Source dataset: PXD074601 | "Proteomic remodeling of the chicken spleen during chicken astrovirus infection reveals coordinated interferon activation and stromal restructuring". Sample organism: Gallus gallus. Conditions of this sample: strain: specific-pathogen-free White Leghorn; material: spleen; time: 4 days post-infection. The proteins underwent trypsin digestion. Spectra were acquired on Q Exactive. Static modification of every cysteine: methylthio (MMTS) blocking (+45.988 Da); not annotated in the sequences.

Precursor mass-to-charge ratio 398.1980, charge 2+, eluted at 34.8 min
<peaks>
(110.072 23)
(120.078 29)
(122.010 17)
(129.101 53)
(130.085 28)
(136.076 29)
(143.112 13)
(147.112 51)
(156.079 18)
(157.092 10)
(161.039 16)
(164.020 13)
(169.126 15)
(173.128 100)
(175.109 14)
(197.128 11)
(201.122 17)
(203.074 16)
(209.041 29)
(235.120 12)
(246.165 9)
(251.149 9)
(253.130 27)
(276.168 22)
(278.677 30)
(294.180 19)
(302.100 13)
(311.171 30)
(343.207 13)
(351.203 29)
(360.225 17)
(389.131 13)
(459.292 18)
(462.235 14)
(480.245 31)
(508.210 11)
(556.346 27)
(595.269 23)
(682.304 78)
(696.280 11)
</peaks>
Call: LSDEGFK
Assignment confidence: 0.99
Other possibilities: none found
Theoretical neutral mass: 794.3810 Da
Mass error: +0.5 ppm
Intensity explained: 50%
Cleavages seen: 6 of 6
Measured neutral mass: 794.381 Da
Interpreted peaks: 129.101 -> y1-H2O+, 130.085 -> y1-NH3+, 147.112 -> y1+, 173.128 -> a2+, 201.122 -> b2+, 276.168 -> y2-H2O+, 294.180 -> y2+, 351.203 -> y3+, 389.131 -> int. SDEG, 462.235 -> y4-H2O+, 480.245 -> y4+, 595.269 -> y5+, 682.304 -> y6+